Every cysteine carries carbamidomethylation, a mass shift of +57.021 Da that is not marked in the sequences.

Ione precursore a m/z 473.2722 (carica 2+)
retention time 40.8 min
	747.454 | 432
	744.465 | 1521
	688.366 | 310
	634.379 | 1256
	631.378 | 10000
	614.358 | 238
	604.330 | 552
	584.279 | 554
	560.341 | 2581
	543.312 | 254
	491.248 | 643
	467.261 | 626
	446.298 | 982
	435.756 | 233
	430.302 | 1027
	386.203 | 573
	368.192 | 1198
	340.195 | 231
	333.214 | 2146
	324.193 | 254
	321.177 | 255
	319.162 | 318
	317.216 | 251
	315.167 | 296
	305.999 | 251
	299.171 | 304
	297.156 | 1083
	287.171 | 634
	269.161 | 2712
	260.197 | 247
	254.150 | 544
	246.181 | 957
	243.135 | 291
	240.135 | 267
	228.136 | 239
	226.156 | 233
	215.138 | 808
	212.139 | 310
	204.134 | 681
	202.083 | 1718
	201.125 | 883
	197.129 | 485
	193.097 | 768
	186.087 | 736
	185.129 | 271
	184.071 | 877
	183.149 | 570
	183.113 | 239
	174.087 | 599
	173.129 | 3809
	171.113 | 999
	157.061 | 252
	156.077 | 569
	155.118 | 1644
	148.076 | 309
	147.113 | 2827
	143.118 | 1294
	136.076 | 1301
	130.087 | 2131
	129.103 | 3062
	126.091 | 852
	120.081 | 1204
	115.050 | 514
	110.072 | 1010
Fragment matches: 147.113: y1, 246.181: y2, 333.214: y3, 446.298: y4, 560.341: y5, 631.378: y6, 744.465: y7, 115.050: b2, 202.083: b3, 315.167: b4, 386.203: b5, 129.103: y1-H2O, 130.087: y1-NH3, 543.312: y5-NH3, 614.358: y6-NH3, 435.756: y9-H2O++, 184.071: b3-H2O, 297.156: b4-H2O, 368.192: b5-H2O, 174.087: a3, 287.171: a4, 173.129: int(SL-CO), 183.113: int(SL-H2O), 185.129: int(LA), 186.087: int(AN), 201.125: int(SL), 228.136: int(NL), 299.171: int(LAN)
Best match: GGSLANLSVK [very high]
Modifications: none; Formula: C40H72N12O14; Explained intensity: 63%; Backbone bonds with an ion: 8 of 9; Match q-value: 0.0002; From protein: Glutamate carboxypeptidase (CD630_08490, Q18A44); Organism: Clostridioides difficile; Observed mass: 944.530 Da

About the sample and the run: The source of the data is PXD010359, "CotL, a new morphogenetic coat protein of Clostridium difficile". The sample originates from Clostridioides difficile 630. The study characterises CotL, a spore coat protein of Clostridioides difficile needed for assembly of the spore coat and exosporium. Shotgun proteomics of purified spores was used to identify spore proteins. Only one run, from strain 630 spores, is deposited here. Experimental condition: strain: 630; material: spores; extract: total spore proteins, urea 8 M. The proteins had been digested by trypsin. How were the spectra acquired? On Q Exactive HF, using HCD.